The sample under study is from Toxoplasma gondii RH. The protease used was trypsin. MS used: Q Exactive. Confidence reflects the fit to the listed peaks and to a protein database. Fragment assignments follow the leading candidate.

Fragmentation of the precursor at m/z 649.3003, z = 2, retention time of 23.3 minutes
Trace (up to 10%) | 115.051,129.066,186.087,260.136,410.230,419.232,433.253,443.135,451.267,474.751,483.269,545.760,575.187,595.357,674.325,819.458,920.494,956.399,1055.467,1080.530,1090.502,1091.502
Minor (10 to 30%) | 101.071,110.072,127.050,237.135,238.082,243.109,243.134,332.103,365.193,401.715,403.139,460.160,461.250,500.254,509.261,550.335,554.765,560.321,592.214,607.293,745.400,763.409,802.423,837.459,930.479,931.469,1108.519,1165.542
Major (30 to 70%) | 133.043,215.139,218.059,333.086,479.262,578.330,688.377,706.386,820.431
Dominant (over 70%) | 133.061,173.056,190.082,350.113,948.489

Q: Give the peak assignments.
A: Imm-Q (101.071); Imm-H (110.072); y1-H2O (115.051); Imm-C(cam) (133.043); y1 (133.061); y2-NH3 (173.056); QG internal (186.087); y2 (190.082); a2 (215.139); C(cam)G internal (218.059); VH internal (237.135); QGG internal (243.109); b2 (243.134); y3-H2O (332.103); y3-NH3 (333.086); y3 (350.113); HVQ internal (365.193); b8-H2O++ (401.715); GGQC(cam) internal (403.139); a4 (451.267); y4-H2O (460.160); b4-H2O (461.250); b9++ (474.751); b4 (479.262); b10-H2O++ (545.760); a5 (550.335); b10++ (554.765); b5-H2O (560.321); y6-NH3 (575.187); b5 (578.330); y6 (592.214); b6-H2O (688.377); b6 (706.386); b7-H2O (745.400); b7 (763.409); b8-H2O (802.423); b8 (820.431); a9 (920.494); b9-H2O (930.479); b9-NH3 (931.469); b9 (948.489); y9 (956.399); y10 (1055.467); a10 (1080.530); b10-H2O (1090.502); b10-NH3 (1091.502); b10 (1108.519); b11 (1165.542)

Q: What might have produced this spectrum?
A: EIVHVQGGQC(cam)GN, 99%